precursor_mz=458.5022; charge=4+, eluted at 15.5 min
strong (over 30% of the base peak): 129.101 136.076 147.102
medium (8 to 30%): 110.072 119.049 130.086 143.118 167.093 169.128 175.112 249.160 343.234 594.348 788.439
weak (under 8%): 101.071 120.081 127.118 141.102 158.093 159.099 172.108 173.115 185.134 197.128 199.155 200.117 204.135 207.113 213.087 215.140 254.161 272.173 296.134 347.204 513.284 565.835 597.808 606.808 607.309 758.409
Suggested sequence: [Carbamidomethyl]-YLETHPRPPKPDPVK
Chance of being right: 0.30
Close rivals: YLETH[Carbamidomethyl]PRPPKPDPVK, 0.05
The peaks do not settle the modification site.
Precursor neutral mass: 1829.980 Da
Fragment ions, taking the likeliest candidate: 110.07 [imm H] | 129.10 [y(1)-H2O+] | 130.09 [y(1)-NH3+] | 136.08 [imm Y] | 343.23 [y(3)+] | 565.84 [y(10)++]

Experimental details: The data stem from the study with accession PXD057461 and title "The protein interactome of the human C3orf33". Sample species: Homo sapiens. Sample details: strain: U2OS; material: cells; genotype: stable expression of 3xFlag-tagged C3orf33; treatment: anti-Flag affinity purification; medium: DMEM high glucose with 10% FBS; extract: anti-Flag bead eluate (3xFlag peptide competition). Protease for the digest: trypsin. Acquisition was done on Q Exactive.